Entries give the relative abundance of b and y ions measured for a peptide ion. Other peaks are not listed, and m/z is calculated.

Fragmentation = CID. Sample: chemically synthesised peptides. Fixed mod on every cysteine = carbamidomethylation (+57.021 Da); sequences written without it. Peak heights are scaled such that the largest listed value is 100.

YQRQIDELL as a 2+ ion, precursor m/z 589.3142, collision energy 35
523.7669, 100 b8 2+
467.2249, 19 b7 2+
933.4424, 18 b7
689.3729, 12 b5
245.1860, 10 y2
402.7036, 8 b6 2+
804.3999, 8 b6
448.2303, 6 b3
489.2555, 5 y4
886.4993, 5 y7
1046.5265, 5 b8
292.1292, 3 b2
374.2286, 3 y3
507.7826, 3 y8 2+
576.2889, 3 b4
730.3981, 3 y6
345.1901, 2 b5 2+
443.7533, 2 y7 2+

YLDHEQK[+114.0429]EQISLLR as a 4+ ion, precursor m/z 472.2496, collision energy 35
537.2812, 100 y12 3+
488.3191, 88 y4
574.9760, 38 y13 3+
401.2871, 36 y3
579.2647, 18 b8 2+
288.2030, 17 y2
601.4032, 17 y5
643.2940, 14 b9 2+
699.8361, 12 b10 2+
277.1547, 11 b2
495.9038, 11 b11 3+
429.7558, 10 y7 2+
244.6632, 5 y4 2+
498.9390, 5 y11 3+
614.8541, 5 y9 2+
743.3521, 5 b11 2+
201.1472, 4 y3 2+
301.2052, 4 y5 2+
392.1816, 4 b3
550.8248, 4 y8 2+
175.1190, 3 y1
329.6452, 2 b5 2+
343.4980, 2 b7 3+
365.2345, 2 y6 2+
367.5523, 2 y8 3+
386.5122, 2 b8 3+
393.6745, 2 b6 2+
514.7434, 2 b7 2+
529.2405, 2 b4
533.5985, 2 b12 3+
571.2932, 2 b13 3+
679.3754, 2 y10 2+
729.4617, 2 y6
786.3417, 2 b6
410.2385, 1 y9 3+
658.2831, 1 b5

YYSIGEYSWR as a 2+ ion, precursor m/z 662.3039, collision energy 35
997.4738, 100 y8
797.3577, 79 y6
327.1339, 27 b2
611.2936, 22 y4
910.4418, 22 y7
414.1660, 14 b3
448.2303, 12 y3
740.3362, 11 y5
361.1983, 6 y2
499.2405, 6 y8 2+
713.3141, 5 b6
527.2500, 4 b4
580.7722, 4 y9 2+
876.3774, 4 b7
584.2715, 3 b5
963.4094, 3 b8
1149.4888, 2 b9
1160.5371, 2 y9

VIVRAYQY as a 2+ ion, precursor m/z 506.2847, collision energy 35
830.4883, 100 b7
415.7478, 79 b7 2+
799.4097, 61 y6
182.0812, 46 y1
702.4297, 38 b6
213.1598, 24 b2
310.1397, 20 y2
539.3664, 13 b5
700.3413, 11 y5
468.3293, 9 b4
473.2031, 9 y3
234.6683, 5 b4 2+
312.2282, 4 b3
544.2402, 4 y4
351.7185, 2 b6 2+
400.2085, 2 y6 2+
456.7505, 2 y7 2+
912.4938, 2 y7

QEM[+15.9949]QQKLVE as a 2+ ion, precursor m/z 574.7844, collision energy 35
501.2579, 100 b8 2+
451.7237, 57 b7 2+
247.1288, 24 y2
902.4400, 20 b7
488.3079, 11 y4
1001.5084, 11 b8
533.2025, 9 b4
661.2610, 9 b5
891.4604, 8 y7
789.3560, 6 b6
395.1816, 5 b6 2+
744.4250, 5 y6
405.1439, 4 b3
616.3665, 4 y5
258.1085, 3 b2
360.2129, 3 y3
446.2339, 3 y7 2+
510.7552, 2 y8 2+
1020.5031, 1 y8

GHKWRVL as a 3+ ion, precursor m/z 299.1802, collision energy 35
351.2265, 100 y5 2+
255.1346, 65 b4 2+
382.7194, 62 b6 2+
195.0876, 58 b2
419.7560, 58 y6 2+
333.1852, 54 b5 2+
132.1019, 23 y1
387.2714, 19 y3
573.3508, 12 y4
231.1703, 8 y2
323.1826, 8 b3

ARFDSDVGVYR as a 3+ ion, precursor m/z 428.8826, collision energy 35
396.1878, 100 b7 2+
494.2722, 87 y4
338.1823, 25 y2
692.2998, 23 b6
297.1739, 13 y5 2+
247.6397, 11 y4 2+
474.2327, 11 b9 2+
437.2507, 10 y3
346.6536, 8 b6 2+
791.3682, 6 b7
593.3406, 3 y5
848.3897, 3 b8
219.1290, 2 y3 2+
354.6874, 1 y6 2+
490.2408, 1 b4
555.7643, 1 b10 2+
577.2729, 1 b5

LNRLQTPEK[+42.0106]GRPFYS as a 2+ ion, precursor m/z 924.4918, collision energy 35
1122.6266, 100 b9
896.4625, 93 y7
952.5211, 78 b8
668.3782, 69 b11 2+
871.9705, 64 b14 2+
726.4257, 39 b6
1223.6055, 38 y10
1464.7482, 28 y12
625.3780, 19 b5
1351.6641, 18 y11
384.2354, 16 b3
867.9497, 14 y14 2+
1179.6481, 14 b10
790.4388, 11 b13 2+
810.9283, 11 y13 2+
513.2344, 10 y4
1335.7491, 7 b11
497.3195, 6 b4
669.3355, 5 y5
823.4785, 3 b7
1025.5051, 3 y8
732.8777, 2 y12 2+
476.7642, 1 b8 2+
612.3064, 1 y10 2+
676.3357, 1 y11 2+
716.9046, 1 b12 2+

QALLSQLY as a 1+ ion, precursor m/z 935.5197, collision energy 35
754.4457, 100 b7
736.4240, 67 y6
623.3399, 43 y5
641.3617, 41 b6
510.2558, 29 y4
513.3031, 13 b5
426.2711, 12 b4
313.1870, 9 b3
423.2238, 4 y3
295.1652, 3 y2

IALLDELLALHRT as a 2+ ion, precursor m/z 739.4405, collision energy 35
679.9114, 100 b12 2+
597.3467, 39 y5
952.5574, 29 y8
526.3096, 26 y4
413.2256, 23 y3
647.3799, 23 y11 2+
710.4308, 23 y6
1067.5844, 19 y9
768.4502, 14 b7
655.3661, 12 b6
823.5148, 11 y7
1202.7144, 11 b11
682.8984, 8 y12 2+
881.5342, 8 b8
276.1666, 7 y2
298.2125, 6 b3
1065.6554, 6 b10
1180.6685, 6 y10
590.8379, 5 y10 2+
534.2958, 3 y9 2+
601.8608, 3 b11 2+
1293.7526, 2 y11
411.2966, 1 b4
412.2610, 1 y7 2+

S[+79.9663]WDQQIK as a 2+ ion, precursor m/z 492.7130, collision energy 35
631.3409, 100 y5
838.3131, 48 b6
354.0850, 34 b2
516.3140, 34 y4
388.2554, 26 y3
260.1969, 23 y2
725.2291, 23 b5
147.1128, 19 y1
597.1705, 16 b4
817.4203, 16 y6
469.1119, 15 b3
409.2138, 6 y6 2+
316.1741, 2 y5 2+

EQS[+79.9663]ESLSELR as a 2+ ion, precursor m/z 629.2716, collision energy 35
504.2776, 100 y4
704.3937, 51 y6
617.3617, 33 y5
417.2456, 31 y3
288.2030, 29 y2
1000.4347, 10 y8
554.1494, 8 b4
833.4363, 6 y7
309.1845, 5 y5 2+
258.1085, 3 b2
500.7210, 3 y8 2+
425.1068, 2 b3
564.7502, 2 y9 2+
1128.4933, 2 y9
970.3401, 1 b8
1083.4242, 1 b9

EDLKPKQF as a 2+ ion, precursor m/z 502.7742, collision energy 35
519.2925, 100 y4
380.7394, 94 y6 2+
711.4036, 39 b6
420.2347, 33 b7 2+
647.3875, 22 y5
760.4716, 22 y6
245.0768, 17 b2
294.1448, 17 y2
438.2529, 17 y7 2+
358.1609, 11 b3
486.2558, 11 b4
166.0863, 6 y1

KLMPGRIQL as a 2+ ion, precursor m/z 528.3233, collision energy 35
683.4199, 100 y6
814.4604, 53 y7
927.5444, 33 y8
373.2445, 26 y3
462.7760, 24 b8 2+
242.1863, 9 b2
464.2758, 8 y8 2+
342.2047, 7 b6 2+
407.7338, 7 y7 2+
586.3671, 3 y5
796.4862, 3 b7
924.5447, 2 b8
470.2795, 1 b4